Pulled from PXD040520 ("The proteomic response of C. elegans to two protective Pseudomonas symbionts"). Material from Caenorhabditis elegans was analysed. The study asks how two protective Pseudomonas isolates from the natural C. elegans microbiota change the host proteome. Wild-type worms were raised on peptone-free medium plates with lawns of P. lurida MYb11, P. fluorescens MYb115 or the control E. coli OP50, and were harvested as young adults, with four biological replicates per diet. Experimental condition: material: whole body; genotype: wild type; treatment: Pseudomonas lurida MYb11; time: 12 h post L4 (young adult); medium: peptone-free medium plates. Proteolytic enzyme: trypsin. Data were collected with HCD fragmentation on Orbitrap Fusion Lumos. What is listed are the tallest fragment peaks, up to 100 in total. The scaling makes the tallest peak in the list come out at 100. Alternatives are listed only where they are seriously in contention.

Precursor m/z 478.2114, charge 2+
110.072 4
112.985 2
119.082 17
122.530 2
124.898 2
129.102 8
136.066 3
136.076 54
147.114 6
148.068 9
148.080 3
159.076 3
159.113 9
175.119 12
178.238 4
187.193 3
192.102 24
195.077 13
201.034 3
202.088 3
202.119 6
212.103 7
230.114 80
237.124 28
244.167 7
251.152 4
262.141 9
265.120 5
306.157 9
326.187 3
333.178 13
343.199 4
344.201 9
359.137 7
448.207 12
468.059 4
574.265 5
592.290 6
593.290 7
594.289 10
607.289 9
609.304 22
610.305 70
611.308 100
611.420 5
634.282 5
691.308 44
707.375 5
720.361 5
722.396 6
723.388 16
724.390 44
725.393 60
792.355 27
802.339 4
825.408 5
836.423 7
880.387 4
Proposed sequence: YTGWDADK
Assignment confidence: high
Could also be: none close
Chemical formula: C43H58N10O15; Monoisotopic mass: 954.4083 Da; Precursor error: -0.1 ppm; Bonds covered: 7 of 7; Order not fixed by the main ion series: none
Annotated peaks: 129.102 y1-H2O, 136.076 imm Y, 147.114 y1, 237.124 a2, 262.141 y2, 265.120 b2, 333.178 y3, 359.137 internal GWD, 448.207 y4, 634.282 y5, 691.308 y6, 792.355 y7